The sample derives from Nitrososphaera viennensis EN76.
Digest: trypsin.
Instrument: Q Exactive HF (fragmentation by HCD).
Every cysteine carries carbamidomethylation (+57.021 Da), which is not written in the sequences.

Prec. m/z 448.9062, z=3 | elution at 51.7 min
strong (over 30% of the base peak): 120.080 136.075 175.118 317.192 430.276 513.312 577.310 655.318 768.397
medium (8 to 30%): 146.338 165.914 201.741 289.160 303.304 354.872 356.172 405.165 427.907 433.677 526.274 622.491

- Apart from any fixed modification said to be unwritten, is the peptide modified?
  Yes, specifically oxidation on M8.

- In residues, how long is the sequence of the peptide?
  The peptide has 12 residues.

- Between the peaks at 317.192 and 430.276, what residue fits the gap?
  That is a gap of 113.084, so it matches leucine or isoleucine (L/I) (residue mass 113.084).

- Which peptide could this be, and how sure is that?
  1. FAHGIEIM[Oxidation]IAAR - very high, 99%

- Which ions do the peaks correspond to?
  {"y1": 175.118, "y3": 317.192, "y4": 430.276, "y5": 577.310, "y5²⁺": 289.160, "b3": 356.172, "b5": 526.274, "b6": 655.318, "b7": 768.397, "y5-CH4SO": 513.312, "immonium F": 120.080}

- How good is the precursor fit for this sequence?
  The theoretical m/z is 448.9079, which gives an error of -3.9 ppm.